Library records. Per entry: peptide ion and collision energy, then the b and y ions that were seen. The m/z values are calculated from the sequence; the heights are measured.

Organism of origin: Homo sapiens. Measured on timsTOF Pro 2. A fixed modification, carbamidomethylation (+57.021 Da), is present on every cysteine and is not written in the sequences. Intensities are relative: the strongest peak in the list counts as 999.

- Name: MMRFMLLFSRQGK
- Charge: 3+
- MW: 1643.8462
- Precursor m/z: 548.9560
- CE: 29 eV
	349.153/522 "b5++"
	361.701/792 "y6++"
	405.695/999 "b6++"
	418.243/815 "y7++"
	419.189/307 "b3"
	474.785/884 "y8++"
	488.294/876 "y4"
	575.326/630 "y5"
	697.298/108 "b5"
	722.394/607 "y6"
	749.878/976 "b12++"
	810.382/776 "b6"
	835.478/522 "y7"
	923.466/776 "b7"
	948.562/538 "y8"

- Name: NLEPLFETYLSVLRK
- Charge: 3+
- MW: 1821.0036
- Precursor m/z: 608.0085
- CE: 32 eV
	303.214/310 "y2"
	357.177/324 "b3"
	416.298/456 "y3"
	490.300/784 "y8++"
	515.366/397 "y4"
	554.822/360 "y9++"
	567.314/479 "b5"
	602.398/383 "y5"
	628.356/123 "y10++"
	684.898/465 "y11++"
	715.482/561 "y6"
	733.424/999 "y12++"
	797.946/639 "y13++"
	843.425/287 "b7"
	878.546/196 "y7"
	944.472/292 "b8"
	979.594/474 "y8"
	1108.636/219 "y9"
	1255.704/319 "y10"
	1368.789/365 "y11"

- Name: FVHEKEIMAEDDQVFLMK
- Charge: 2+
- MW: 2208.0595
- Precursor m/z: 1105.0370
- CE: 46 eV
	641.341/296 "b5"
	880.460/703 "y7"
	883.467/591 "b7"
	1195.566/999 "y10"
	1329.614/122 "b11"
	1439.691/764 "y12"

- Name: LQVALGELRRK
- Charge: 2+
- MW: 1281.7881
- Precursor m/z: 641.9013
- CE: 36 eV
	341.218/999 "b3"
	711.404/435 "b7"
	758.463/781 "y6"
	871.547/427 "y7"
	1041.653/693 "y9"

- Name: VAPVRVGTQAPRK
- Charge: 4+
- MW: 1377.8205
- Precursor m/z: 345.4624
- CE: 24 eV
	400.267/854 "y3"
	471.304/679 "y4"
	506.804/871 "y9++"
	538.814/685 "b11++"
	556.338/953 "y10++"
	599.362/331 "y5"
	604.865/999 "y11++"
	700.410/250 "y6"
	757.432/424 "y7"
	856.500/732 "y8"

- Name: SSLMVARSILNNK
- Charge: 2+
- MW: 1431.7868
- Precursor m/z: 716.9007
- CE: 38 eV
	261.156/781 "y2"
	288.155/991 "b3"
	375.199/999 "y3"
	419.196/516 "b4"
	488.283/765 "y4"
	688.399/653 "y6"
	745.403/491 "b7"
	832.435/741 "b8"
	915.537/628 "y8"
	945.519/346 "b9"
	1014.605/790 "y9"
	1058.603/491 "b10"
	1145.646/218 "y10"
	1172.646/741 "b11"
	1286.688/701 "b12"

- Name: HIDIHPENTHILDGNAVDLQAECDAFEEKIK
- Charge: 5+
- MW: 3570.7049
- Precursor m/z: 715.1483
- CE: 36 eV
	366.177/311 "b3"
	388.292/297 "y3"
	478.733/462 "b8++"
	479.261/251 "b4"
	490.258/505 "y8++"
	517.334/304 "y4"
	529.257/490 "b9++"
	570.274/283 "y9++"
	597.786/823 "b10++"
	616.320/330 "b5"
	634.795/330 "y10++"
	646.377/756 "y5"
	654.328/376 "b11++"
	670.314/387 "y11++"
	710.870/494 "b12++"
	713.373/86 "b6"
	734.343/387 "y12++"
	768.384/451 "b13++"
	790.885/240 "y13++"
	793.445/380 "y6"
	848.398/408 "y14++"
	853.916/999 "b15++"
	864.483/340 "y7"
	889.434/641 "b16++"
	933.451/132 "y16++"
	938.969/469 "b17++"
	956.458/398 "b8"
	979.509/494 "y8"
	990.473/412 "y17++"
	996.482/523 "b18++"
	1053.024/802 "b19++"
	1057.506/258 "b9"
	1076.497/229 "y19++"
	1133.039/444 "y20++"
	1139.540/634 "y9"
	1217.093/297 "b22++"
	1268.583/426 "y10"
	1339.620/140 "y11"
	1467.678/86 "y12"

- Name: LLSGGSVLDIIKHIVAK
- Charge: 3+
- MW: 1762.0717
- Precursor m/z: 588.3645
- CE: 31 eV
	227.175/579 "b2"
	317.218/676 "y3"
	567.361/500 "y5"
	575.371/700 "y10++"
	695.456/463 "y6"
	725.443/999 "y14++"
	768.959/621 "y15++"
	825.501/810 "y16++"
	1036.651/122 "y9"
	1149.735/219 "y10"

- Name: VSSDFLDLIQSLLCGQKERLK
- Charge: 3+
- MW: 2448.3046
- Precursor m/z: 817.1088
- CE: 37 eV
	536.235/359 "b5"
	649.319/519 "b6"
	730.406/999 "y12++"
	764.346/587 "b7"
	786.948/801 "y13++"
	843.490/801 "y14++"
	858.516/420 "y7"
	901.004/755 "y15++"
	957.546/793 "y16++"
	990.514/168 "b9"
	1018.546/717 "y8"
	1031.080/450 "y17++"
	1088.593/846 "y18++"
	1118.573/351 "b10"
	1132.109/930 "y19++"
	1175.625/389 "y20++"

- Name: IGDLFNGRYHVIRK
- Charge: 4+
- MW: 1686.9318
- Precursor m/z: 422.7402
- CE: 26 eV
	416.298/417 "y3"
	514.809/847 "y8++"
	515.366/885 "y4"
	571.831/828 "y9++"
	587.294/424 "b10++"
	645.365/999 "y10++"
	652.425/424 "y5"
	701.907/885 "y11++"
	815.489/569 "y6"
	873.458/405 "b8"